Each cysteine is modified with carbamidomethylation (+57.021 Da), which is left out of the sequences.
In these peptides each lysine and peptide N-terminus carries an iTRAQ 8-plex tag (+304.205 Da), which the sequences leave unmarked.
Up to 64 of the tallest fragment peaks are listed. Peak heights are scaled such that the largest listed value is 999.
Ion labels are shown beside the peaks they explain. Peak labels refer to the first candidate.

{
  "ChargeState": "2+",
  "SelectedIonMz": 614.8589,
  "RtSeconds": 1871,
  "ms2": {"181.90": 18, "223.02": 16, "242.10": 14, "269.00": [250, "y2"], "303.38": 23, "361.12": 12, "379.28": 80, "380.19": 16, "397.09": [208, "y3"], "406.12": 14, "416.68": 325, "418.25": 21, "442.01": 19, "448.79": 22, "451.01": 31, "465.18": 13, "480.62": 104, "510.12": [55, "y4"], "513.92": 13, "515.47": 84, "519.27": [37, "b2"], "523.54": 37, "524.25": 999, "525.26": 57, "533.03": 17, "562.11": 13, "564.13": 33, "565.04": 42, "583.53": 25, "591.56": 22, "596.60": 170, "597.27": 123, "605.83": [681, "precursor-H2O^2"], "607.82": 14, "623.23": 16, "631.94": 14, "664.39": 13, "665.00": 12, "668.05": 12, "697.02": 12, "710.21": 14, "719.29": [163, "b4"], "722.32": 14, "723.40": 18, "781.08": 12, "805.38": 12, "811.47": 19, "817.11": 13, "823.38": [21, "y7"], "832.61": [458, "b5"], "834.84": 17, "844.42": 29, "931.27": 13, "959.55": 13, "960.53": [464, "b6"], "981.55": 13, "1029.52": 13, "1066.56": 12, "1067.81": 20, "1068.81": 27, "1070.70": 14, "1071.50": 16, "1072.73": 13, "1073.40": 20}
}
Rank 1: TLSLIQSY (prob. 99%)
Mods: only the fixed ones
Elemental formula: C49[13C]7H93N12[15N]O17
Calculated monoisotopic mass: 1227.7018 Da
Precursor error: +1.2 ppm
Matched intensity: 46%
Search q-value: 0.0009
Protein: Fatty acid synthase subunit beta (FAS1, P07149)
Protein positions: 963-970
Organism: Saccharomyces cerevisiae
Specificity: one end was not made by the enzyme

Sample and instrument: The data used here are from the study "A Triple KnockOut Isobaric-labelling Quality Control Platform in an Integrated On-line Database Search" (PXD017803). The sample was obtained from Saccharomyces cerevisiae. enzyme=trypsin. Spectra were acquired by CID fragmentation. Fragment masses are of low resolution, good to about 0.5 m/z.